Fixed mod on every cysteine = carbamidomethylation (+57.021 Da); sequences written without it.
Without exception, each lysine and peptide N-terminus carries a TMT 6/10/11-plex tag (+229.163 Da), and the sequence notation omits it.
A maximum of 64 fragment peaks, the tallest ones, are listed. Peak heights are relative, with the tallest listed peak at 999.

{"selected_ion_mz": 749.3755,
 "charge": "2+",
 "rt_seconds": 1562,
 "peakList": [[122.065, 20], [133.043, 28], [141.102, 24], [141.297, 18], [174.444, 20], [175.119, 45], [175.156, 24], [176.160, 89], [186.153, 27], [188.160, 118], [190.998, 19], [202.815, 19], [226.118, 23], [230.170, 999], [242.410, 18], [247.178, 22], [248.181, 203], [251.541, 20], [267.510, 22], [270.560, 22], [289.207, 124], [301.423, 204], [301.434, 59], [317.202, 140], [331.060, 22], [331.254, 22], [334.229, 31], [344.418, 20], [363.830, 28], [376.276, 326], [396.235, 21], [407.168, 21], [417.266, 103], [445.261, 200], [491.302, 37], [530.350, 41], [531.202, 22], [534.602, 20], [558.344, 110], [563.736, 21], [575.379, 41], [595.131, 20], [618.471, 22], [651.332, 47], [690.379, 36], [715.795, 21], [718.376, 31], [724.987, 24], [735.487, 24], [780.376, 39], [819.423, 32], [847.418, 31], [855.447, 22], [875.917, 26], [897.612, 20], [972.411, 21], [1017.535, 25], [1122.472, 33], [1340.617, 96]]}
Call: SLGACQ[Deamidated]DCK
Match probability: 90%
Could also be: SLGACQ[Deamidated]CDK (confidence 10%)
The peaks leave doubt about the order of one residue pair.
Formula: C55[13C]8H106N14[15N]2O21S2; Calculated monoisotopic mass: 1496.7369 Da; Share of listed intensity explained: 51%; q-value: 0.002
Assignments (first sequence):
y1 +K	376.276
y3 +DC	651.332
y4 +Q[Deamidated]	780.376
b1 +S	317.202
b4 +LGA	558.344
b5 +C	718.376
b6 +Q[Deamidated]	847.418
b8 +DC	1122.472
a1	289.207
a4	530.350
a5	690.379
a6	819.423
immonium C(cam)	133.043
intact tag	230.170

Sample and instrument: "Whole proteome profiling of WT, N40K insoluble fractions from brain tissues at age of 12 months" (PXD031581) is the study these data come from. Taxon: Mus musculus. The sample: run type: fraction series; material: hippocampus; time: 12 months of age; extract: RIPA-insoluble fraction (8 M urea, 2% SDS); tmt mix: wild type and N40K transgenic; fraction: 32. Digest: trypsin. Fragment spectra were generated by HCD and measured on Q Exactive HF.